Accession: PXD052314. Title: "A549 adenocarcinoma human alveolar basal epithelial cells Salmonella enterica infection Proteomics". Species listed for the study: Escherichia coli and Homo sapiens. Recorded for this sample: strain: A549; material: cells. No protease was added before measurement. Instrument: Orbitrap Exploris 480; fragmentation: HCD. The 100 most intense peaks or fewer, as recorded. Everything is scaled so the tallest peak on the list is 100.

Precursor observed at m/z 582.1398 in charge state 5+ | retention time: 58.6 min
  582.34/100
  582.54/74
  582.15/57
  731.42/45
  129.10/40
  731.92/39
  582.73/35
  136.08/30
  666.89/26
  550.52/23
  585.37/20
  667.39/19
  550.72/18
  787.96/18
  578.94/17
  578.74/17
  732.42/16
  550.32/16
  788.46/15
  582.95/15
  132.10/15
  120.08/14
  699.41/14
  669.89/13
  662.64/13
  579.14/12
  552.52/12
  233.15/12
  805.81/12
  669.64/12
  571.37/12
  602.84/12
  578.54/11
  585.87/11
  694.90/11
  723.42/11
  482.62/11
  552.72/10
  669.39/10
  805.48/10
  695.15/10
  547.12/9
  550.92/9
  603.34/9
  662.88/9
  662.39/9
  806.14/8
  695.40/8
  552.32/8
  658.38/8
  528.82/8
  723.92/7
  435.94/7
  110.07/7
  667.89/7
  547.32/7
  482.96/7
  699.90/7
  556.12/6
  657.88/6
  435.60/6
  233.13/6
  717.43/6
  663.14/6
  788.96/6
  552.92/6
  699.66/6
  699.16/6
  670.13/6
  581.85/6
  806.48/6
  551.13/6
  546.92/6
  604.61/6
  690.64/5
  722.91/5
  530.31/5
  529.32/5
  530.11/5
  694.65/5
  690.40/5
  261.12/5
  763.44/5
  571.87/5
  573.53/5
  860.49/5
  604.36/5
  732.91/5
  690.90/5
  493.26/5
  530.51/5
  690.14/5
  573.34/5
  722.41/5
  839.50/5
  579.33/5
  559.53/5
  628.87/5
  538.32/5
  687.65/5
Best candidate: QRLKFRLNLYELKEGRQIKPYTL - 99%
Mods: none
Calculated monoisotopic mass: 2905.6654 Da
Precursor error: -1.0 ppm
Matched intensity: 40%
Bonds covered: 10 of 22
Protein: Proteasome subunit beta type-3 (PSMB3, P49720)
Residues: 65-87
Order taken from the database: Q1-N8, G15-K19, P20-Y21
Fragment annotation: 120.08 -> F immonium; 132.10 -> y1; 136.08 -> Y immonium; 233.15 -> y2; 482.62 -> y12^3+; 482.96 -> y12^3+ M+1; 493.26 -> y4; 528.82 -> b8^2+; 529.32 -> b8^2+ M+1; 538.32 -> y9^2+; 578.54 -> p-H2O^5+; 578.74 -> p-NH3^5+; 578.94 -> p-NH3^5+ M+1; 579.14 -> p-NH3^5+ M+2; 585.37 -> b9^2+; 585.87 -> b9^2+ M+1; 602.84 -> y10^2+; 603.34 -> y10^2+ M+1; 657.88 -> b10-H2O^2+; 658.38 -> b10-NH3^2+; 666.89 -> b10^2+; 667.39 -> b10^2+ M+1; 667.89 -> b10^2+ M+2; 717.43 -> y6-NH3; 722.41 -> b11-H2O^2+; 722.91 -> b11-NH3^2+; 723.42 -> y12^2+; 723.92 -> y12^2+ M+1; 731.42 -> b11^2+; 731.92 -> b11^2+ M+1; 732.42 -> b11^2+ M+2; 787.96 -> b12^2+; 788.46 -> b12^2+ M+1; 788.96 -> b12^2+ M+2; 805.48 -> b19^3+; 805.81 -> b19^3+ M+1; 806.14 -> b19^3+ M+2; 806.48 -> b19^3+ M+3